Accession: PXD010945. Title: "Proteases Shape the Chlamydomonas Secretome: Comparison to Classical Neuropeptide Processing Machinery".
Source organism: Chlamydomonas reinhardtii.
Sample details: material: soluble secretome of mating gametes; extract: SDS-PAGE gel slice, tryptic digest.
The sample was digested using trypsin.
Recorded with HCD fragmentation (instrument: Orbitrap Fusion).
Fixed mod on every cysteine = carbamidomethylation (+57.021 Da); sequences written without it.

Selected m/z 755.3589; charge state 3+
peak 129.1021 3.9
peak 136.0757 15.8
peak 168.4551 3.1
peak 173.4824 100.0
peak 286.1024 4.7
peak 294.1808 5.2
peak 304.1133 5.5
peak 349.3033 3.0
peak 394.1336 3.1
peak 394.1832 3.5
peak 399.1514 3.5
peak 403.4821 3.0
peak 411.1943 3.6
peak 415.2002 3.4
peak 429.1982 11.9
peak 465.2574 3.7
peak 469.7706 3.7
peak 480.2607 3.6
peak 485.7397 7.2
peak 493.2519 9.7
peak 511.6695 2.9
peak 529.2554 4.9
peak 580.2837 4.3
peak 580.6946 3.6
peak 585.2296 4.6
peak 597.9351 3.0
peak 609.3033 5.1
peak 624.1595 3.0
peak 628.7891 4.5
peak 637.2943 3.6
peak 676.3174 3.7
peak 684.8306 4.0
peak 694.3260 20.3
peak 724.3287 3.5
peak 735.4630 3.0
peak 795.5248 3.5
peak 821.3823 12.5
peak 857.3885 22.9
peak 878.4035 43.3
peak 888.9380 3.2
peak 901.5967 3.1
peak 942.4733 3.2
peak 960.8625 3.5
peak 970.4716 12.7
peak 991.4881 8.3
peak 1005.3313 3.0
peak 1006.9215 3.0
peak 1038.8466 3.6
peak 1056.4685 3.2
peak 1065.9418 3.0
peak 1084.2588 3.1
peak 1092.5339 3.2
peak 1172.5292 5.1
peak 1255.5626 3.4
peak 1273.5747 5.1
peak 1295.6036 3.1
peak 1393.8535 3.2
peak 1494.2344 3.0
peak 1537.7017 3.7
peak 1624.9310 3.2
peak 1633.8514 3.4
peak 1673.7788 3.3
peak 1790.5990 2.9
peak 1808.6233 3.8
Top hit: HGQAVSNYLSDTLGPDEWFK
P(correct): 99%
Chemical formula: C102H146N26O33
Calculated monoisotopic mass: 2263.0546 Da
Precursor error: +0.1 ppm
Share of listed intensity explained: 55%
Cleavages seen: 15 of 19
Protein: Phosphoglycerate mutase (CHLRE_06g293150v5, A0A2K3DQE1)
Protein's organism: Chlamydomonas reinhardtii
Neutral mass: 2263.055 Da
Peak identities:
peak 129.1021 3.9 y1-H2O
peak 136.0757 15.8 Y immonium
peak 168.4551 3.1 none
peak 173.4824 100.0 none
peak 286.1024 4.7 int(SDT-H2O)
peak 294.1808 5.2 y2
peak 304.1133 5.5 int(SDT)
peak 349.3033 3.0 none
peak 394.1336 3.1 none
peak 394.1832 3.5 b4
peak 399.1514 3.5 int(GPDE)
peak 403.4821 3.0 none
peak 411.1943 3.6 y6^2+
peak 415.2002 3.4 none
peak 429.1982 11.9 b8^2+
peak 465.2574 3.7 a5
peak 469.7706 3.7 none
peak 480.2607 3.6 y3
peak 485.7397 7.2 b9^2+
peak 493.2519 9.7 b5
peak 511.6695 2.9 none
peak 529.2554 4.9 b10^2+
peak 580.2837 4.3 b6
peak 580.6946 3.6 none
peak 585.2296 4.6 none
peak 597.9351 3.0 none
peak 609.3033 5.1 y4
peak 624.1595 3.0 none
peak 628.7891 4.5 none
peak 637.2943 3.6 b12^2+
peak 676.3174 3.7 b7-H2O
peak 684.8306 4.0 b13-H2O^2+
peak 694.3260 20.3 b7
peak 724.3287 3.5 y5
peak 735.4630 3.0 none
peak 795.5248 3.5 none
peak 821.3823 12.5 y6
peak 857.3885 22.9 b8
peak 878.4035 43.3 y7
peak 888.9380 3.2 none
peak 901.5967 3.1 none
peak 942.4733 3.2 a9
peak 960.8625 3.5 none
peak 970.4716 12.7 b9
peak 991.4881 8.3 y8
peak 1005.3313 3.0 none
peak 1006.9215 3.0 none
peak 1038.8466 3.6 none
peak 1056.4685 3.2 none
peak 1065.9418 3.0 none
peak 1084.2588 3.1 none
peak 1092.5339 3.2 y9
peak 1172.5292 5.1 b11
peak 1255.5626 3.4 b12-H2O
peak 1273.5747 5.1 b12
peak 1295.6036 3.1 none
peak 1393.8535 3.2 none
peak 1494.2344 3.0 none
peak 1537.7017 3.7 none
peak 1624.9310 3.2 none
peak 1633.8514 3.4 none
peak 1673.7788 3.3 none
peak 1790.5990 2.9 none
peak 1808.6233 3.8 none